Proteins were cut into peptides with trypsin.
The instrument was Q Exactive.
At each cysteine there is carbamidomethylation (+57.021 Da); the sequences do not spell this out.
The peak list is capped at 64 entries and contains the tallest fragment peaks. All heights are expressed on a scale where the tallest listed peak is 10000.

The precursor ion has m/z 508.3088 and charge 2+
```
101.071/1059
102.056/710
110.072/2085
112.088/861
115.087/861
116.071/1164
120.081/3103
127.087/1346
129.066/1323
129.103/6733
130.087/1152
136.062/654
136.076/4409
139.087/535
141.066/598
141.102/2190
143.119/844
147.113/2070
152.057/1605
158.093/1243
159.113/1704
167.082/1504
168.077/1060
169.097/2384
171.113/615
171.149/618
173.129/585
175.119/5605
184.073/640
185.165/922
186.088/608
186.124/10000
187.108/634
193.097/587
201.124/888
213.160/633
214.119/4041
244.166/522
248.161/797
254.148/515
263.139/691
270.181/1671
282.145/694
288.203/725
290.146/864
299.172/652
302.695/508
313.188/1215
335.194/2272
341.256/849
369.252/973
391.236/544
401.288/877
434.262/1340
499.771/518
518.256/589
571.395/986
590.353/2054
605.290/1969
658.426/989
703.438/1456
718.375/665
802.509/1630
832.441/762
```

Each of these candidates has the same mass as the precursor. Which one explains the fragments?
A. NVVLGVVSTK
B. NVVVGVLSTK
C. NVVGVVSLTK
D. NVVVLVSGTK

Choice A, NVVLGVVSTK.

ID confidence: 99%
Fragment assignments: {"186.124": "a2", "129.103": "y1-H2O", "214.119": "b2", "335.194": "y3", "147.113": "y1", "590.353": "y6", "270.181": "int VLG", "802.509": "y8", "703.438": "y7", "434.262": "y4", "313.188": "b3", "130.087": "y1-NH3", "369.252": "int VVLG", "248.161": "y2"}